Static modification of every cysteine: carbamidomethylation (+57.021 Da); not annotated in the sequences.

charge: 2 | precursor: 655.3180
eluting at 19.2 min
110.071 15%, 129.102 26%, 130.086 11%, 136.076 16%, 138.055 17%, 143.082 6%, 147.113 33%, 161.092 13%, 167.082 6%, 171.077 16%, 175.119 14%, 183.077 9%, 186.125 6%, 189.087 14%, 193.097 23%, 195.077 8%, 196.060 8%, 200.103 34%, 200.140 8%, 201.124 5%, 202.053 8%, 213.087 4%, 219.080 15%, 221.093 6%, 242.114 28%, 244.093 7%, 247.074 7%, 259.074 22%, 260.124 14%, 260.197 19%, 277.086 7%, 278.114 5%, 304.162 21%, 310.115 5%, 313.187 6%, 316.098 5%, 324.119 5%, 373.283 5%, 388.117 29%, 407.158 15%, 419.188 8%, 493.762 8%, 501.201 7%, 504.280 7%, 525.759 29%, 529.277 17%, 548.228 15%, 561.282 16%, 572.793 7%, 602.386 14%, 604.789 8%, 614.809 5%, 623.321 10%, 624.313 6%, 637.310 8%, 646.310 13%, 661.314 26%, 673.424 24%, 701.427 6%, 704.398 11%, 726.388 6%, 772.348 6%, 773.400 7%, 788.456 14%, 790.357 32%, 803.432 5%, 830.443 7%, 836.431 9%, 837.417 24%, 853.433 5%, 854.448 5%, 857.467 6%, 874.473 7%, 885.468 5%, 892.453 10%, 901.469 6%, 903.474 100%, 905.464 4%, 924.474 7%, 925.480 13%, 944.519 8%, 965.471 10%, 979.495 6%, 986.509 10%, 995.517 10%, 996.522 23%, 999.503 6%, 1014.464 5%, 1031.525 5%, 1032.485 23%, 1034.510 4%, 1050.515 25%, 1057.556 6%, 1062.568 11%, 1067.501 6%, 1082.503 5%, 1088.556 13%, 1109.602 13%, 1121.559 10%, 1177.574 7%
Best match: TSAM(ox)N(deam)DAGTALLK
Probability: 0.99
Chemical formula: C53H92N14O22S | Calculated monoisotopic mass: 1308.6231 Da | Share of listed intensity explained: 41% | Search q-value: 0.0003
Peak identities: {"129.102": "y1-H2O", "130.086": "y1-NH3", "147.113": "y1", "161.092": "a2", "171.077": "b2-H2O", "189.087": "b2", "242.114": "b3-H2O", "244.093": "internal-DAG", "260.124": "b3", "260.197": "y2", "373.283": "y3", "407.158": "b4", "493.762": "y10-CH4SO 2+", "525.759": "y10 2+", "529.277": "y11-CH4SO 2+", "561.282": "y11 2+", "572.793": "y12-CH4SO 2+", "602.386": "y6", "604.789": "y12 2+", "623.321": "parent-CH4SO 2+", "646.310": "parent-H2O 2+", "673.424": "y7", "788.456": "y8", "885.468": "y9-H2O", "903.474": "y9", "986.509": "y10-CH4SO", "1050.515": "y10", "1057.556": "y11-CH4SO", "1121.559": "y11"}

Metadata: The sample comes from Scophthalmus maximus. Sample conditions: material: liver lipid droplets; time: 48 hours post-injection; treatment: PBS injection (control). For digestion, trypsin was used. The instrument in this experiment was Q Exactive HF; ions were fragmented by HCD.